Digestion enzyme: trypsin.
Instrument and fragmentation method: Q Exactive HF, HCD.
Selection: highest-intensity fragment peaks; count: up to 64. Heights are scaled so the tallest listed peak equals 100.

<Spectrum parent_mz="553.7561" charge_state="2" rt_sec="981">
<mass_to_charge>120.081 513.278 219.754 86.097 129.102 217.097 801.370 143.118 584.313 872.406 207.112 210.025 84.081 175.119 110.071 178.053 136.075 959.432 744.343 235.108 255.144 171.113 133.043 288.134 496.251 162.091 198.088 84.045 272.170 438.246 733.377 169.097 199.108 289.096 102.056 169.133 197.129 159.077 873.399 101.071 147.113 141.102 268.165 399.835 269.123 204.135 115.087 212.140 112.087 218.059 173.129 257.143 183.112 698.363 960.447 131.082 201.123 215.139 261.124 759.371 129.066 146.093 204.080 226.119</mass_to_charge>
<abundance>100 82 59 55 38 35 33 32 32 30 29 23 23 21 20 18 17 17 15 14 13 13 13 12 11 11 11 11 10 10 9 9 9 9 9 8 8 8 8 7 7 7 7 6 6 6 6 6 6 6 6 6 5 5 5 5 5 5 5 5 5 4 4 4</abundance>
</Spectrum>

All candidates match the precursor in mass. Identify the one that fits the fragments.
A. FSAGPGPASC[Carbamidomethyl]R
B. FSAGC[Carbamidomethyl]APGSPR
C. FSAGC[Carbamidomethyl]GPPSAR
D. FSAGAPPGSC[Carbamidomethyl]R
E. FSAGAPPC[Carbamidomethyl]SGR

B = FSAGC[Carbamidomethyl]APGSPR. The counts of b and y ions that match are 6 for A, 10 for B, 7 for C, 6 for D and 6 for E.

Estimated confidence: secure, 99%
Identified fragments:
  101.071 internal AG-CO
  112.087 immonium R-NH3
  120.081 immonium F
  129.066 internal AG
  131.082 internal SA-CO
  133.043 immonium C(cam)
  141.102 internal AP-CO
  159.077 internal SA
  169.097 internal AP
  175.119 y1
  207.112 a2
  217.097 b2-H2O
  218.059 internal GC[Carbamidomethyl]
  226.119 internal APG
  235.108 b2
  255.144 y2-NH3
  257.143 y5²⁺
  272.170 y2
  288.134 b3-H2O
  289.096 internal AGC[Carbamidomethyl]
  496.251 y5-NH3
  513.278 y5
  584.313 y6
  744.343 y7
  801.370 y8
  872.406 y9
  959.432 y10